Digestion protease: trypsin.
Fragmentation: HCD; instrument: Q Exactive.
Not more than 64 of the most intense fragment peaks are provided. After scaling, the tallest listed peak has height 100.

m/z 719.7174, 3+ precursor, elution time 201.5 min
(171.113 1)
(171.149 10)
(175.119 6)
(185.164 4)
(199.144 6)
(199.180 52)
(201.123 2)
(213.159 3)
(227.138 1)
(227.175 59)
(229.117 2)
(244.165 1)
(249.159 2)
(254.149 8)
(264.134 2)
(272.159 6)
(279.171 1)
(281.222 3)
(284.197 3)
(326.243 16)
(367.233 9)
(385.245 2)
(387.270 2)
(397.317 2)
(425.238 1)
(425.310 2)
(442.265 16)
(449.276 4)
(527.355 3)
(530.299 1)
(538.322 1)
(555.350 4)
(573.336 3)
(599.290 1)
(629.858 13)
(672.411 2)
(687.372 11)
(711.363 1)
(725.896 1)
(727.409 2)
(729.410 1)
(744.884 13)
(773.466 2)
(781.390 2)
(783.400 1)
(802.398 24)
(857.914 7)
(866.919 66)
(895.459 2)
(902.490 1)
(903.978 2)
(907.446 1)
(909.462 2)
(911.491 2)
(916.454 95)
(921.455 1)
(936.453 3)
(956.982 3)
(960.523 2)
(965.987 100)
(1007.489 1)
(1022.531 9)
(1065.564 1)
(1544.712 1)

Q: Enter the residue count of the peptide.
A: Residues: 19.

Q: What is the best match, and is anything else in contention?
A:
1) LLVVEDDDSIRETVGEVLR (99%)

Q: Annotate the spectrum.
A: int(VV-CO) 171.149, y1 175.119, int(LV-CO) 185.164, int(VV) 199.144, a2 199.180, int(SI) 201.123, int(LV) 213.159, b2 227.175, int(VE) 229.117, b3 326.243, y3 387.270, a4 397.317, b4 425.310, y5 573.336, y11^2 629.858, y12^2 687.372, y13^2 744.884, y14^2 802.398, y15-H2O^2 857.914, y15^2 866.919, y8 902.490, y16-H2O^2 907.446, y16^2 916.454, y17-H2O^2 956.982, y17^2 965.987, y18^2 1022.531

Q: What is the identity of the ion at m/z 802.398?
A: mz=802.398; ion=y14^2; description=the last 14 residues (DDDSIRETVGEVLR), charge 2+

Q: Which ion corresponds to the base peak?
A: You are looking at y17^2 at m/z 965.987, which corresponds to the last 17 residues (VVEDDDSIRETVGEVLR), charge 2+.

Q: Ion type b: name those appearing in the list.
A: b2, b3 and b4.

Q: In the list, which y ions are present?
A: y1, y3, y5, y8, y11, y12, y13, y14, y15, y16, y17 and y18.